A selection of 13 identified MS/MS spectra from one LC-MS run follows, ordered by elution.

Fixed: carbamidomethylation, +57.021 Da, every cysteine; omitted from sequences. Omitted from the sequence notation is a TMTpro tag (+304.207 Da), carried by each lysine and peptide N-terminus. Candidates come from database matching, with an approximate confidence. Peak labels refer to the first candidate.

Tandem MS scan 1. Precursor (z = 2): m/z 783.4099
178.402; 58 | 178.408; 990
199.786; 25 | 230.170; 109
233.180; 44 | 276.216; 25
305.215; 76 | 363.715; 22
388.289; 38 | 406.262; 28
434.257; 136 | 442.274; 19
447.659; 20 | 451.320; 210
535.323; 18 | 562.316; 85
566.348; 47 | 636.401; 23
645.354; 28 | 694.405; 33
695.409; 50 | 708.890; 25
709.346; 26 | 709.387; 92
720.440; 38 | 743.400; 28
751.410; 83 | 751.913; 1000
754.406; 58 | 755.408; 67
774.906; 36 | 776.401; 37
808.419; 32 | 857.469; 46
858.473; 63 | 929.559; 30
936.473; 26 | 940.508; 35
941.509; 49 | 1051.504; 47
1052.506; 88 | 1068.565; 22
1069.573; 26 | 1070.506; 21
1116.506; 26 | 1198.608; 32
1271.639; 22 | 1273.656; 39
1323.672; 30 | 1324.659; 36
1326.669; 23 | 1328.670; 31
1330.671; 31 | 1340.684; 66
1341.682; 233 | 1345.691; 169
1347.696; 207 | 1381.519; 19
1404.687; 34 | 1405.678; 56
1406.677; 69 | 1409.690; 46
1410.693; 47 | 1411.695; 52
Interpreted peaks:
451.32  y_1 +K
566.35  y_2 +D
694.41  y_3 +Q
857.47  y_4 +Y
434.26  b_1 +E
562.32  b_2 +Q
709.35  b_3 +M[Oxidation]
940.51  y_5-64
1068.57  y_6-64
645.35  b_3-64
808.42  b_4-64
936.47  b_5-64
1051.50  b_6-64
406.26  a_1
751.41  p-64^2
305.22  intact tag
1069.57  y_6-64 13C
Best hit: EQM[Oxidation]YQDK [highly likely]
Modifications: oxidation on M3; Chemical formula: C55[13C]14H110N12[15N]4O22S; Theoretical neutral mass: 1564.8052 Da; Neutral mass: 1564.805 Da

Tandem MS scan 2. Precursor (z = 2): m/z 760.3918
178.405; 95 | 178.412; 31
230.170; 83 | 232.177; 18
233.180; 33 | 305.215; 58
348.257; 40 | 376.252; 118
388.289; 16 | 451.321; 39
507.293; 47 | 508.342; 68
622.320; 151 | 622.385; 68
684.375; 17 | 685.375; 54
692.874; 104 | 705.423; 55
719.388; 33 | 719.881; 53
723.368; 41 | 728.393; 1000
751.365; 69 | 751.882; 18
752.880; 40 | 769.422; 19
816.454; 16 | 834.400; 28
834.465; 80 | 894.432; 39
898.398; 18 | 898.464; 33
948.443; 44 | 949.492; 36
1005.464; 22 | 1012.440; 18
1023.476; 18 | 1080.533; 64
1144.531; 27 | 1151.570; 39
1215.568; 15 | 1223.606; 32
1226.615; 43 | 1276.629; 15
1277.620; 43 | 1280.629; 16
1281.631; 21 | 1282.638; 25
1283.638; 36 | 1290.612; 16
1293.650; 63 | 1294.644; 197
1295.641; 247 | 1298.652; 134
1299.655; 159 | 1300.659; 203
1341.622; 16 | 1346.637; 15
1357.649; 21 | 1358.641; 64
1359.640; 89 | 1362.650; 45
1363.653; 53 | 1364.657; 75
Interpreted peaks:
451.32  y_1 +K
508.34  y_2 +G
622.39  y_3 +N
769.42  y_4 +M[Oxidation]
898.46  y_5 +E
1144.53  y_7 +MD
376.25  b_1 +A
507.29  b_2 +M
622.32  b_3 +D
751.37  b_4 +E
898.40  b_5 +M[Oxidation]
1012.44  b_6 +N
705.42  y_4-64
834.47  y_5-64
949.49  y_6-64
1080.53  y_7-64
834.40  b_5-64
948.44  b_6-64
1005.46  b_7-64
348.26  a_1
723.37  a_4
728.39  p-64^2
751.88  p-17^2
305.22  intact tag
Best hit: AMDEM[Oxidation]NGK [almost certain]
Modifications: oxidation on M5; Chemical formula: C50[13C]14H108N12[15N]4O21S2; Theoretical neutral mass: 1518.7667 Da; Neutral mass: 1518.769 Da

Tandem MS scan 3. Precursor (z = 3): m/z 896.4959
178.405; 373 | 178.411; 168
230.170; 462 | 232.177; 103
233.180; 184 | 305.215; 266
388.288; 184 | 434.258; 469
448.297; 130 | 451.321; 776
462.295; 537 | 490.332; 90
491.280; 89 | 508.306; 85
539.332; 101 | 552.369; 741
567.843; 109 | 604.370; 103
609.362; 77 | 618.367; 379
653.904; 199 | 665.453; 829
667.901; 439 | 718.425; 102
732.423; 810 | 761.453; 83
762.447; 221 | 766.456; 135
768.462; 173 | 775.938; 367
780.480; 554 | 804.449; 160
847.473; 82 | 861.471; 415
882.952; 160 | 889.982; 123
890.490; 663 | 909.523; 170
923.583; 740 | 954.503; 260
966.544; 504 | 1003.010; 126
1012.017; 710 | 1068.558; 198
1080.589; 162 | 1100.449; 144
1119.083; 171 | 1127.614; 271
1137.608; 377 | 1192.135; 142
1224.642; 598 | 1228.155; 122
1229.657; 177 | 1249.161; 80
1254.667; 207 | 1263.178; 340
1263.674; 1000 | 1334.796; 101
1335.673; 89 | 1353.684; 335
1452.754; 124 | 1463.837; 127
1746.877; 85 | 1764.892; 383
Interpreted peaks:
451.32  y_1 +K
552.37  y_2 +T
665.45  y_3 +L
780.48  y_4 +D
909.52  y_5 +E
966.54  y_6 +G
1080.59  y_7 +N
1137.61  y_8 +G
1224.64  y_9 +S
1353.68  y_10 +E
1452.75  y_11 +V
1764.89  y_15
882.95  y_15^2
1127.61  y_17^2 +GK
434.26  b_1 +E
491.28  b_2 +G
923.58  b_3 +K
462.30  b_3^2
539.33  b_5^2 +PG
567.84  b_6^2 +G
618.37  b_7^2 +T
1334.80  b_8 +V
667.90  b_8^2
1463.84  b_9 +E
732.42  b_9^2
775.94  b_10^2 +S
804.45  b_11^2 +G
861.47  b_12^2 +N
889.98  b_13^2 +G
954.50  b_14^2 +E
1012.02  b_15^2 +D
1068.56  b_16^2 +L
1119.08  b_17^2 +T
1335.67  y_10-18
1746.88  y_15-18
609.36  b_7-18^2
1003.01  b_15-18^2
890.49  p-18^3
490.33  GK internal
305.22  intact tag
Best hit: EGKPGGTVESGNGEDLTK [almost certain]
Modifications: only the fixed ones; Chemical formula: C96[13C]21H194N24[15N]6O40; Theoretical neutral mass: 2686.4595 Da; Neutral mass: 2686.466 Da

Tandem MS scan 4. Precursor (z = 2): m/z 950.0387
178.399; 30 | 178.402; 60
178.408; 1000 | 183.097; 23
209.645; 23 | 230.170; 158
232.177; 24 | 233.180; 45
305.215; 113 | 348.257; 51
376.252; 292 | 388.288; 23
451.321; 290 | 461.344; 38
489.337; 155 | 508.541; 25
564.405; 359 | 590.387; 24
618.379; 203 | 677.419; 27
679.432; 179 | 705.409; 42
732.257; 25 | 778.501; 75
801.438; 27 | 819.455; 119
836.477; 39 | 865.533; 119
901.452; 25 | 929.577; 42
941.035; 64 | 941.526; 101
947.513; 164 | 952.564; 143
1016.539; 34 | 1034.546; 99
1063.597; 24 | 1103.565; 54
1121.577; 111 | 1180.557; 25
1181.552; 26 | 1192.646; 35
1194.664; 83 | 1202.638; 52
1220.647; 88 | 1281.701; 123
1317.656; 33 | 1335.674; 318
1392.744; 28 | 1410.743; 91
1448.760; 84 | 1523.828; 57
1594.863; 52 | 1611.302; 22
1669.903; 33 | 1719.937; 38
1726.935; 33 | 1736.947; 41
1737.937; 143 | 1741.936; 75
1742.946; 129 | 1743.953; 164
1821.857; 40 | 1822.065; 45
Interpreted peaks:
451.32  y_1 +K
564.41  y_2 +L
679.43  y_3 +D
778.50  y_4 +V
865.53  y_5 +S
952.56  y_6 +S
1194.66  y_8 +NQ
1281.70  y_9 +S
1410.74  y_10 +E
1523.83  y_11 +I
376.25  b_1 +A
489.34  b_2 +I
618.38  b_3 +E
705.41  b_4 +S
819.46  b_5 +N
947.51  b_6 +Q
1034.55  b_7 +S
1121.58  b_8 +S
1220.65  b_9 +V
1335.67  b_10 +D
1448.76  b_11 +L
1063.60  y_7-17
1392.74  y_10-18
801.44  b_5-18
1016.54  b_7-18
1103.57  b_8-18
1202.64  b_9-18
1317.66  b_10-18
348.26  a_1
461.34  a_2
590.39  a_3
677.42  a_4
1192.65  a_9
941.04  p-18^2
941.53  p-17^2
305.22  intact tag
Best hit: AIESNQSSVDLK [almost certain]
Modifications: only the fixed ones; Chemical formula: C69[13C]14H141N17[15N]4O28; Theoretical neutral mass: 1898.0606 Da; Neutral mass: 1898.063 Da

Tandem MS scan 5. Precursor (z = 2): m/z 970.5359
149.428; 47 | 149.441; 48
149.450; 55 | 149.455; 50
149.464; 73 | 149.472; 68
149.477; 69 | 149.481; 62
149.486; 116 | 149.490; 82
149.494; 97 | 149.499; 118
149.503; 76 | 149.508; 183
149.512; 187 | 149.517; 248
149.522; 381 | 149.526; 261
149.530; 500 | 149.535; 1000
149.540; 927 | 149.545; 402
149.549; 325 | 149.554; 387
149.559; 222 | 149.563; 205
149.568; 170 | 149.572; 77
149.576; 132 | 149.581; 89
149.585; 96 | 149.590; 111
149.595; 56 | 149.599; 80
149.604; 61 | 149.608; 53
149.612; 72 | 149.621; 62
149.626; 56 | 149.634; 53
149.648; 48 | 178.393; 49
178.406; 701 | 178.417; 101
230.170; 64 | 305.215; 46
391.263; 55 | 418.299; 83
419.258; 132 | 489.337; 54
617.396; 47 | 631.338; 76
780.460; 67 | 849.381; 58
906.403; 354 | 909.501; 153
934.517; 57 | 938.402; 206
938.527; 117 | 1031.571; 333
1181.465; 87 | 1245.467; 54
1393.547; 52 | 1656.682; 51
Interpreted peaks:
934.52  y_5
1031.57  y_6 +P
418.30  b_1 +L
489.34  b_2 +A
617.40  b_3 +Q
780.46  b_4 +Y
909.50  b_5 +E
305.22  intact tag
Best hit: LAQYEPPQEEK [highly likely]
Modifications: only the fixed ones; Chemical formula: C75[13C]14H140N16[15N]4O27; Theoretical neutral mass: 1939.0548 Da; Neutral mass: 1939.057 Da

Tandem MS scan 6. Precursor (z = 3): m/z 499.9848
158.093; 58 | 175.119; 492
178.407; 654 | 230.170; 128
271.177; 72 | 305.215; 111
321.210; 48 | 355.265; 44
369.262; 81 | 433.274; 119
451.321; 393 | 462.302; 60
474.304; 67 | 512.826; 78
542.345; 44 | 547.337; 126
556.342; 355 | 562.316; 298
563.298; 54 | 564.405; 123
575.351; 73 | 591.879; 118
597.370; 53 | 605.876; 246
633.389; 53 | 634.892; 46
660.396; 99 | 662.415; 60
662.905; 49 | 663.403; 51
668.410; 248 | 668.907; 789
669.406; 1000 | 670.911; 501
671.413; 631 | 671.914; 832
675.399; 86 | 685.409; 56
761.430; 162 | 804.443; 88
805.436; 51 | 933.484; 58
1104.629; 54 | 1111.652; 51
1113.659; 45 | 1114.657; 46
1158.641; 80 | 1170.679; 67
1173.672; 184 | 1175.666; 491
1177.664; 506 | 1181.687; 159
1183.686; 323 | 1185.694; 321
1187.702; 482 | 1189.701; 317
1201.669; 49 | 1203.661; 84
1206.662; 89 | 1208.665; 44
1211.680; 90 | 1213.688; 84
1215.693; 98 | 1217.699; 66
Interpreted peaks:
175.12  y_1 +R
474.30  y_4 +SVI
575.35  y_5 +T
761.43  y_6 +W
369.26  b_1^2 +K
462.30  b_2^2 +W
512.83  b_3^2 +T
556.34  b_4^2 +S
605.88  b_5^2 +V
662.42  b_6^2 +I
158.09  y_1-17
271.18  y_2-17
547.34  b_4-18^2
305.22  intact tag
Best hit: KWTSVIR [almost certain]
Modifications: only the fixed ones; Chemical formula: C57[13C]14H118N14[15N]4O16; Theoretical neutral mass: 1496.9324 Da; Neutral mass: 1496.933 Da

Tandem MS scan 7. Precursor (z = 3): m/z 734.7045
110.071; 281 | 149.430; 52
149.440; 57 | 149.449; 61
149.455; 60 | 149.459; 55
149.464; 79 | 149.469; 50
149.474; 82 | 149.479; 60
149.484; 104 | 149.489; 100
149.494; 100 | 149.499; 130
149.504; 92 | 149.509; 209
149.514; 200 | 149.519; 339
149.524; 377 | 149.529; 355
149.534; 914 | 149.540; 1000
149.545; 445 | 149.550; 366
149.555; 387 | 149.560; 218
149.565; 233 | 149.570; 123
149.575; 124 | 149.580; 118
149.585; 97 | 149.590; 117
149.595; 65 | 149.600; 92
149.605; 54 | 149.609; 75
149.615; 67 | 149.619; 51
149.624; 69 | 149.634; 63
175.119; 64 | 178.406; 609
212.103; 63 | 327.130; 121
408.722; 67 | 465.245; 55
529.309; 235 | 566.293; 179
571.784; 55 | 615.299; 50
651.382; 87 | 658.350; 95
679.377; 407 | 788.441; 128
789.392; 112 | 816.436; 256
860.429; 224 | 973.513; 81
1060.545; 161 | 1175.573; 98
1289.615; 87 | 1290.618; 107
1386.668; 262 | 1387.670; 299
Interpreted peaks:
175.12  y_1 +R
529.31  y_5
658.35  y_6 +E
789.39  y_7 +M
860.43  y_8 +A
973.51  y_9 +L
1060.55  y_10 +S
1175.57  y_11 +D
1289.62  y_12 +N
1386.67  y_13 +P
465.25  b_1 +C
566.29  b_2 +T
679.38  b_3 +L
816.44  b_4 +H
408.72  b_4^2
571.78  b_7^2 +PND
615.30  b_8^2 +S
651.38  a_3
788.44  a_4
327.13  PND internal
110.07  immonium H
1290.62  y_12 13C
1387.67  y_13 13C
Best hit: CTLHPNDSLAMEGPLSR [almost certain]
Modifications: only the fixed ones; Chemical formula: C86[13C]7H153N25[15N]2O30S2; Theoretical neutral mass: 2201.0894 Da; Neutral mass: 2201.092 Da

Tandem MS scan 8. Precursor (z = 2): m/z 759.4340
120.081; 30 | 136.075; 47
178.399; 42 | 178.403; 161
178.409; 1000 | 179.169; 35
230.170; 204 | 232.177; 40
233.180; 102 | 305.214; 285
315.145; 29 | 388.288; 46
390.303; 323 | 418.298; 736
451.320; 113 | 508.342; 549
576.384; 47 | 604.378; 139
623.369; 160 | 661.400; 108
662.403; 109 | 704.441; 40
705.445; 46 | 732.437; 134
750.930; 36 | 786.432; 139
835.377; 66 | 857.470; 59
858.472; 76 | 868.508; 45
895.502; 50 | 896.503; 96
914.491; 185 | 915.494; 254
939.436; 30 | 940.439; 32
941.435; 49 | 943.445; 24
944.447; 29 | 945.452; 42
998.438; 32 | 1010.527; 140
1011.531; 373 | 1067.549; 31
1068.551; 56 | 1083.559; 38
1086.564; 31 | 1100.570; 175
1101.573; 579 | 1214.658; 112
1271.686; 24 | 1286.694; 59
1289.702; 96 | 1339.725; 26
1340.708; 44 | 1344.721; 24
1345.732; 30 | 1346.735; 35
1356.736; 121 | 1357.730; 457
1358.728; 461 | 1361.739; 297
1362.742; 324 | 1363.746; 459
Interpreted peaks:
451.32  y_1 +K
508.34  y_2 +G
623.37  y_3 +D
786.43  y_4 +Y
857.47  y_5 +A
914.49  y_6 +G
1100.57  y_7 +W
418.30  b_1 +I
604.38  b_2 +W
661.40  b_3 +G
732.44  b_4 +A
895.50  b_5 +Y
1010.53  b_6 +D
1067.55  b_7 +G
390.30  a_1
576.38  a_2
704.44  a_4
315.15  WGA internal
136.08  immonium Y
305.21  intact tag
Best hit: IWGAYDGK [almost certain]
Modifications: only the fixed ones; Chemical formula: C59[13C]14H110N12[15N]4O18; Theoretical neutral mass: 1516.8535 Da; Neutral mass: 1516.853 Da

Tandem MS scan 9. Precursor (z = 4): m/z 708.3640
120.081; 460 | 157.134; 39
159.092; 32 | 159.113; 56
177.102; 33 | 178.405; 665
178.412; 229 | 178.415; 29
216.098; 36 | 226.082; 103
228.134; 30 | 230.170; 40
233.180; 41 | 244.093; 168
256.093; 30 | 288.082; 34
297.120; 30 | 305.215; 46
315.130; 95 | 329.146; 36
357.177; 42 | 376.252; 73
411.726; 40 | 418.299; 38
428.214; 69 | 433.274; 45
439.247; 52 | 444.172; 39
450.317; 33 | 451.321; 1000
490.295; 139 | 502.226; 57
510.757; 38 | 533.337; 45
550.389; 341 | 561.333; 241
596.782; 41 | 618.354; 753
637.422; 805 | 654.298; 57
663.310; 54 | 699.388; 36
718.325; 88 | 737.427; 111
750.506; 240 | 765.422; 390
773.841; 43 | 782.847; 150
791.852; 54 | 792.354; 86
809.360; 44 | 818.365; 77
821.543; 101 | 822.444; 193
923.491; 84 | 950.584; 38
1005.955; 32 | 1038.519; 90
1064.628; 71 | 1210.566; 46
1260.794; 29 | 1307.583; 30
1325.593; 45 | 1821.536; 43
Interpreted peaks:
451.32  y_1 +K
550.39  y_2 +V
637.42  y_3 +S
750.51  y_4 +I
821.54  y_5 +A
950.58  y_6 +E
1064.63  y_7 +N
376.25  b_1 +A
433.27  b_2 +G
490.30  b_3 +G
561.33  b_4 +A
618.35  b_5 +G
765.42  b_6 +F
822.44  b_7 +G
923.49  b_8 +T
1038.52  b_9 +D
1210.57  b_11 +GD
1325.59  b_12 +D
1307.58  b_12-18
533.34  a_4
737.43  a_6
216.10  DQ-28 internal
228.13  IN internal
244.09  DQ internal
288.08  DGD internal
297.12  NEA-18 internal
315.13  NEA internal
329.15  QEA internal
357.18  INE internal
428.21  EAIN internal
444.17  DQEA internal
120.08  immonium F
305.22  intact tag
Best hit: AGGAGFGTDGDDQEAINEAISVK [almost certain]
Modifications: only the fixed ones; Chemical formula: C108[13C]14H194N28[15N]4O44; Theoretical neutral mass: 2829.4278 Da; Neutral mass: 2829.427 Da

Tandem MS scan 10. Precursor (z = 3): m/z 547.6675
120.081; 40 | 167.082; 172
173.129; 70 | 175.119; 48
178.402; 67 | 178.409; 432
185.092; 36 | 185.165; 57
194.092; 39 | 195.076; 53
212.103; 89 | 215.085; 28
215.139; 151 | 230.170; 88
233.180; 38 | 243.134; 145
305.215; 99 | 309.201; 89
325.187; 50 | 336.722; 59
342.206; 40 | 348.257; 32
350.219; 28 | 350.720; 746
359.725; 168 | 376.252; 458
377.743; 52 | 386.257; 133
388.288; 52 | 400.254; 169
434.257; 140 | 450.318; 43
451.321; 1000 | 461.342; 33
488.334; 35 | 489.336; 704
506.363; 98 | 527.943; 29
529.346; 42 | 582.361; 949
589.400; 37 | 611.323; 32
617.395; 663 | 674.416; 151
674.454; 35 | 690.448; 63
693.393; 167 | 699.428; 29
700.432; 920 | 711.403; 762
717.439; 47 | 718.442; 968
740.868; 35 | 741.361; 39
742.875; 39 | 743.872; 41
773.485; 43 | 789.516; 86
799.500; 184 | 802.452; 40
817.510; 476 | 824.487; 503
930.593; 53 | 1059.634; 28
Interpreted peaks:
451.32  y_1 +K
582.36  y_2 +M
711.40  y_3 +E
824.49  y_4 +I
342.21  y_6^3 +TV
376.25  b_1 +A
489.34  b_2 +L
617.40  b_3 +Q
718.44  b_4 +T
817.51  b_5 +V
930.59  b_6 +I
1059.63  b_7 +E
693.39  y_3-18
700.43  b_4-18
799.50  b_5-18
348.26  a_1
461.34  a_2
589.40  a_3
690.45  a_4
789.52  a_5
215.14  IE-28 internal
243.13  IE internal
305.22  intact tag
Best hit: ALQTVIEMK [almost certain]
Modifications: only the fixed ones; Chemical formula: C61[13C]14H131N13[15N]4O20S; Theoretical neutral mass: 1639.9828 Da; Neutral mass: 1639.981 Da

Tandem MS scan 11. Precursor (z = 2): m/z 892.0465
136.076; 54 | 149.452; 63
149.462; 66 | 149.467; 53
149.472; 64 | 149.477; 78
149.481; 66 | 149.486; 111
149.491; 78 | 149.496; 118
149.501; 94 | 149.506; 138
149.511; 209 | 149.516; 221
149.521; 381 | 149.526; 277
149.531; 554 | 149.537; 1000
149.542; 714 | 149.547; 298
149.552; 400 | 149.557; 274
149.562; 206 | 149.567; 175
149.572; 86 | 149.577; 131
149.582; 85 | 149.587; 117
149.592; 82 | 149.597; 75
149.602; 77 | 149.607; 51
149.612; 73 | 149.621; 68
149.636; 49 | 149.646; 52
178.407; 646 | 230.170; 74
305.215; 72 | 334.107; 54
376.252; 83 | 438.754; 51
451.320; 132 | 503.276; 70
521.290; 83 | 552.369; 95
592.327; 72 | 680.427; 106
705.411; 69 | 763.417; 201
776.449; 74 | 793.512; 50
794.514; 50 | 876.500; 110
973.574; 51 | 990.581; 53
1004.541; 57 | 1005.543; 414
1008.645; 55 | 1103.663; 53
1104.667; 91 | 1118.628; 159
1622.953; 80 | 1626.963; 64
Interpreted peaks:
451.32  y_1 +K
552.37  y_2 +T
680.43  y_3 +Q
793.51  y_4 +I
376.25  b_1 +A
592.33  b_3 +SE
705.41  b_4 +L
776.45  b_5 +A
990.58  b_7 +TL
1103.66  b_8 +I
305.22  intact tag
794.51  y_4 13C
Best hit: ASELATLIQTK [highly likely]
Modifications: only the fixed ones; Chemical formula: C67[13C]14H141N15[15N]4O24; Theoretical neutral mass: 1782.0748 Da; Neutral mass: 1782.078 Da

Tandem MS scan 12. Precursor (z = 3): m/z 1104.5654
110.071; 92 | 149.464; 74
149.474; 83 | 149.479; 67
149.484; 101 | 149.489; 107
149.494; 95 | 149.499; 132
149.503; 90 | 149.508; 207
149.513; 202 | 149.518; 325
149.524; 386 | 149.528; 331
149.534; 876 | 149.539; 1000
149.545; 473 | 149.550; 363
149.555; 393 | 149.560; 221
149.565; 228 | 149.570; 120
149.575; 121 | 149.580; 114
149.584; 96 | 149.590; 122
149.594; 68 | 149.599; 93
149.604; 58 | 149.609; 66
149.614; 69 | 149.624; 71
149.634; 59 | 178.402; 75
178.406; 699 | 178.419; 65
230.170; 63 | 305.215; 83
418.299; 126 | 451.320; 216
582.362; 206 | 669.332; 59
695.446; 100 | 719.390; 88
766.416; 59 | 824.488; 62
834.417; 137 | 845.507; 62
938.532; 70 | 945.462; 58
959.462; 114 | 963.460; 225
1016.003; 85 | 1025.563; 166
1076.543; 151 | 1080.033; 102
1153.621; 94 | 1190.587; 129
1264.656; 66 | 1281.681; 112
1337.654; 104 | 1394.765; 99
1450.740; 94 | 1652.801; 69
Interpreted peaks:
451.32  y_1 +K
582.36  y_2 +M
695.45  y_3 +I
824.49  y_4 +E
938.53  y_5 +N
1025.56  y_6 +S
1153.62  y_7 +Q
1281.68  y_8 +Q
1394.77  y_9 +L
766.42  y_10^2 +H
418.30  b_1 +I
719.39  b_4 +GED
834.42  b_5 +D
963.46  b_6 +E
1076.54  b_7 +I
1190.59  b_8 +N
1337.65  b_9 +F
1450.74  b_10 +L
1652.80  b_12 +SD
959.46  b_14^2 +QH
1016.00  b_15^2 +L
1080.03  b_16^2 +Q
1264.66  y_8-17
110.07  immonium H
305.22  intact tag
Best hit: IGEDDEINFLSDQHLQQSNEIMK [almost certain]
Modifications: only the fixed ones; Chemical formula: C130[13C]14H229N33[15N]4O49S; Theoretical neutral mass: 3310.6637 Da; Neutral mass: 3310.674 Da

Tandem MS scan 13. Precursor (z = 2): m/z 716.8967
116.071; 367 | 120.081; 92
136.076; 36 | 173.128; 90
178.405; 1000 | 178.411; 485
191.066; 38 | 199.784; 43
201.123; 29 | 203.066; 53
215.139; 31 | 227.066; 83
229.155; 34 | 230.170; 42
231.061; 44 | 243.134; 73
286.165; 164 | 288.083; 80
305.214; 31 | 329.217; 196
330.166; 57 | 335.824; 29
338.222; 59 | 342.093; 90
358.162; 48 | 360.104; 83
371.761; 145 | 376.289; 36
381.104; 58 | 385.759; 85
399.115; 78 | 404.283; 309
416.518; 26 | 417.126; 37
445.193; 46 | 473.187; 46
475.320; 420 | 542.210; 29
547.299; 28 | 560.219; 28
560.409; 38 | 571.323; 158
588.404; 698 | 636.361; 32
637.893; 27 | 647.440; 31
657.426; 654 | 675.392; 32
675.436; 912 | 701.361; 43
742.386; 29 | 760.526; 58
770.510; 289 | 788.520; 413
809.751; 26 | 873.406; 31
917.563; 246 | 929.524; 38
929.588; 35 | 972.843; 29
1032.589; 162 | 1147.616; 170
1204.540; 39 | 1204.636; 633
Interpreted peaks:
116.07  y_1 +P
229.16  y_2 +L
404.28  b_1 +V
475.32  b_2 +A
588.40  b_3 +L
675.44  b_4 +S
788.52  b_5 +L
917.56  b_6 +E
1032.59  b_7 +D
1147.62  b_8 +D
1204.64  b_9 +G
657.43  b_4-18
770.51  b_5-18
376.29  a_1
560.41  a_3
647.44  a_4
760.53  a_5
173.13  LS-28 internal
201.12  LS internal
203.07  DD-28 internal
215.14  LE-28 internal
231.06  DD internal
243.13  LE internal
288.08  DDG internal
330.17  SLE internal
342.09  EDD-18 internal
358.16  LED internal
360.10  EDD internal
417.13  EDDG internal
445.19  SLED internal
473.19  LEDD internal
305.21  intact tag
Best hit: VALSLEDDGLP [almost certain]
Modifications: only the fixed ones; Chemical formula: C57[13C]7H106N12[15N]2O22; Theoretical neutral mass: 1431.7782 Da; Neutral mass: 1431.779 Da

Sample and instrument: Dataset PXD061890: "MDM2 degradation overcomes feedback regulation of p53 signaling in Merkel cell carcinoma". The biological source of the sample is Homo sapiens. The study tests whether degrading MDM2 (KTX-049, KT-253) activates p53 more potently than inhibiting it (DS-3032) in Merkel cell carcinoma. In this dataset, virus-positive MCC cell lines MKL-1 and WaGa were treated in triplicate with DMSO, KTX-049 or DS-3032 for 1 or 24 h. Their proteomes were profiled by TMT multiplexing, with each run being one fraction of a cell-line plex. The digesting enzyme was trypsin. Instrument used: Orbitrap Fusion Lumos. Fragmentation used: HCD.